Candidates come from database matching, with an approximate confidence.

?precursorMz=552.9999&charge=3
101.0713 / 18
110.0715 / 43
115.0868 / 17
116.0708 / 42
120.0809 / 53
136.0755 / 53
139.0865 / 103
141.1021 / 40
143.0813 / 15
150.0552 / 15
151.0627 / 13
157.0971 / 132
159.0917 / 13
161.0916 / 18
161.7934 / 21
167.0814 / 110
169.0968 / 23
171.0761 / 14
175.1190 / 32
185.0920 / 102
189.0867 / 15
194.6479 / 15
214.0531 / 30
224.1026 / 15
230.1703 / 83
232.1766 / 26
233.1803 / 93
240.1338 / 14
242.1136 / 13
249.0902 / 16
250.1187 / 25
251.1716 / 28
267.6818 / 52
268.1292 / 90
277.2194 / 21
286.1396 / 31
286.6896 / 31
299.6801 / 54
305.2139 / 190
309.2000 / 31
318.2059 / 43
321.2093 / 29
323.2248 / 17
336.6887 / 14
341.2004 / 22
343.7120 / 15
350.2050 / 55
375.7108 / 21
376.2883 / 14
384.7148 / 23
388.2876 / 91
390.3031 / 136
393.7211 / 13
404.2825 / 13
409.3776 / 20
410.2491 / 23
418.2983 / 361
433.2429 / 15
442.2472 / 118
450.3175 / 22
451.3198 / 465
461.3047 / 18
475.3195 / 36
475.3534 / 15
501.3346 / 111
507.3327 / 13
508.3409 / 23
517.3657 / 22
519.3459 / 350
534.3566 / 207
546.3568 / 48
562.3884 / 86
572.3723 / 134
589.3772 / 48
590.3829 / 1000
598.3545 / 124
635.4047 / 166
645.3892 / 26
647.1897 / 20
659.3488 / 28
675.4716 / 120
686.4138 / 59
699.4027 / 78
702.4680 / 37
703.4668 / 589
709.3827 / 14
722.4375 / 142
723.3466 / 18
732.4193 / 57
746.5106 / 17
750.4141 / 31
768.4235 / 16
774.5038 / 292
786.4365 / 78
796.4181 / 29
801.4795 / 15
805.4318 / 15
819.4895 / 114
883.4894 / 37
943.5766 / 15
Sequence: [TMTpro]-ITALAPSTM[Oxidation]K[TMTpro] (prob. 99%)
Modifications: a TMTpro tag on the N-terminus, oxidation on M9 and a TMTpro tag on K10
Chemical formula: C61[13C]14H131N13[15N]4O21S
Theoretical neutral mass: 1655.9777 Da
Precursor mass error: +0.1 ppm
Neutral mass: 1655.978 Da
Order not fixed by the main ion series: none
Assigned peaks: 451.32 -> y1, 598.35 -> y2, 299.68 -> y2++, 699.40 -> y3, 350.21 -> y3++, 786.44 -> y4, 393.72 -> y4++, 883.49 -> y5, 442.25 -> y5++, 418.30 -> b1, 519.35 -> b2, 590.38 -> b3, 703.47 -> b4, 774.50 -> b5, 534.36 -> y2-CH4SO, 267.68 -> y2-CH4SO++, 635.40 -> y3-CH4SO, 318.21 -> y3-CH4SO++, 341.20 -> y3-H2O++, 722.44 -> y4-CH4SO, 768.42 -> y4-H2O, 384.71 -> y4-H2O++, 819.49 -> y5-CH4SO, 410.25 -> y5-CH4SO++, 433.24 -> y5-H2O++, 501.33 -> b2-H2O, 572.37 -> b3-H2O, 390.30 -> a1, 562.39 -> a3, 675.47 -> a4, 746.51 -> a5, 141.10 -> int. AP-CO, 157.10 -> int. PS-CO, 161.09 -> int. ST-CO, 167.08 -> int. PS-H2O, 169.10 -> int. AP, 171.08 -> int. ST-H2O, 185.09 -> int. PS, 189.09 -> int. ST, 249.09 -> int. TM[Oxidation], 268.13 -> int. PST-H2O, 286.14 -> int. PST, 305.21 -> whole tag

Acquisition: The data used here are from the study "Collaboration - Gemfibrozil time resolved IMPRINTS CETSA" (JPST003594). Source species: Homo sapiens. Conditions of this sample: strain: PC3; fraction: 18. Protein cleavage by trypsin. Recorded with HCD fragmentation (instrument: Q Exactive).